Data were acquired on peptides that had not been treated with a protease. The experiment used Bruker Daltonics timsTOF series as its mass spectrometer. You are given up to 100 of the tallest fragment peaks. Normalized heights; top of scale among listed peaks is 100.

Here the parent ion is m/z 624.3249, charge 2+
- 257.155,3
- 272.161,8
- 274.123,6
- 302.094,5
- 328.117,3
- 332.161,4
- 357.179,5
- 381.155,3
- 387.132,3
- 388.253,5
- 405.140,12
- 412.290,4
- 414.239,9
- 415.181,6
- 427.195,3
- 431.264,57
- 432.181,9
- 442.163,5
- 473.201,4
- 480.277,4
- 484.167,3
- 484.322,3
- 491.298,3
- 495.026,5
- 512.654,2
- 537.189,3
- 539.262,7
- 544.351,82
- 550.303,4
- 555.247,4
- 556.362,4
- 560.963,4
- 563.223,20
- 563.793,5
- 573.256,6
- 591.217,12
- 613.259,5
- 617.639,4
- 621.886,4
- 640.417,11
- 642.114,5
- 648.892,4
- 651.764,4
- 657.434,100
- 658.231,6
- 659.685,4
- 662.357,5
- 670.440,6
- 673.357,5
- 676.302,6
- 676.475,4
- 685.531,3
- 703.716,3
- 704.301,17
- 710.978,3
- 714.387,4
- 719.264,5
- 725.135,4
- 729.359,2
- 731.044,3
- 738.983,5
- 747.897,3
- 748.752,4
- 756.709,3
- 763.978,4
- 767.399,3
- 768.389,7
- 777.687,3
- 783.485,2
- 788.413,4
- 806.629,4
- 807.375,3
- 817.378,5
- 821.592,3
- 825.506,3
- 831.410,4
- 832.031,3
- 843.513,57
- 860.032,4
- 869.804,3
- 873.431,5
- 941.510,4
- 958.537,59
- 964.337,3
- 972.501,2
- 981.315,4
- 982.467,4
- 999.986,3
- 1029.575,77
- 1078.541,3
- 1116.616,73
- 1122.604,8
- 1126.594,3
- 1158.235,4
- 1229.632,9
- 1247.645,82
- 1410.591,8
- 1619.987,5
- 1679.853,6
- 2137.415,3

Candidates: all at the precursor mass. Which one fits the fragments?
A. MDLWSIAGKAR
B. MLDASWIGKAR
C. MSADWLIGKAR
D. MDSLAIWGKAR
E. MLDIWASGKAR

Choose C, MSADWLIGKAR. Matched b and y ions per candidate: 3 for A, 5 for B, 10 for C, 3 for D and 3 for E.

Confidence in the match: 0.99
Peak labels: {"257.155": "int(GKA)", "387.132": "b4-H2O", "405.140": "b4", "412.290": "int(LIGK)", "414.239": "y4-NH3", "431.264": "y4", "544.351": "y5", "563.223": "a5", "591.217": "b5", "657.434": "y6", "676.302": "a6", "704.301": "b6", "817.378": "b7", "843.513": "y7", "941.510": "y8-NH3", "958.537": "y8", "1029.575": "y9", "1247.645": "parent"}